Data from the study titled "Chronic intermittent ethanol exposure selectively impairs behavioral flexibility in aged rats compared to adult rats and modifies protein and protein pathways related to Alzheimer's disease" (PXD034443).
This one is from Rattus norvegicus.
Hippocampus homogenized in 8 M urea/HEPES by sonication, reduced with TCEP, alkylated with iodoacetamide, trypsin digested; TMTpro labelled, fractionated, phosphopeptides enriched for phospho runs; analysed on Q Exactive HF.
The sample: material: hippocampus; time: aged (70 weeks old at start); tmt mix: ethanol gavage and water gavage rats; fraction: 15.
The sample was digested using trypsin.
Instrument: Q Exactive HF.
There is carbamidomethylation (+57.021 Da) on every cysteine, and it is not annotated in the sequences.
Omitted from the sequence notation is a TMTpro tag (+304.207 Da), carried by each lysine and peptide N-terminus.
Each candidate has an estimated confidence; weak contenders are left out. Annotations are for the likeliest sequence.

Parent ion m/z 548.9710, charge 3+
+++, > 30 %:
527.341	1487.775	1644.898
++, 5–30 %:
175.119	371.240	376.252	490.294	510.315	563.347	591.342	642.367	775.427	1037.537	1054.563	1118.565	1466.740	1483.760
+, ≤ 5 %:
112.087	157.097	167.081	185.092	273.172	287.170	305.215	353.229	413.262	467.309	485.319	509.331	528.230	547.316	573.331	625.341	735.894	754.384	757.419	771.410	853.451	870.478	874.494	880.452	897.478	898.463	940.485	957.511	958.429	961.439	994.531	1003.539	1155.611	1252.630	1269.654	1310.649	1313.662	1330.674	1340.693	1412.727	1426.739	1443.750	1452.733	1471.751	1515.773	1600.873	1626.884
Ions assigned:
  527.341 y4
  1644.898 parent
  175.119 y1
  510.315 y4-NH3
  591.342 b3
  490.294 b2
  1054.563 y9
  1037.537 y9-NH3
  1118.565 b8
  642.367 y5
  775.427 b5
  563.347 a3
  376.252 b1
  353.229 internal PVR
  754.384 y6-NH3
  940.485 y8-NH3
  528.230 internal PSVED
  771.410 y6
  757.419 b5-H2O
  1269.654 y11
  112.087 immonium R-NH3
  625.341 y5-NH3
  573.331 b3-H2O
  509.331 y4-H2O
  853.451 y7-NH3
  870.478 y7
  957.511 y8
  735.894 b11^2+
  185.092 internal PS
  1252.630 y11-NH3
  1155.611 y10
  413.262 y3-NH3
  167.081 internal PS-H2O
  1003.539 b7
  305.215 whole tag
  157.097 internal PS-CO
  874.494 b6
Potential peptides:
1. ANTPSVEDPVRR [high]
Precursor mass error: -0.2 ppm; Bond coverage: 9 of 11; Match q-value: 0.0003; Protein's organism: Rattus norvegicus; Neutral mass: 1643.891 Da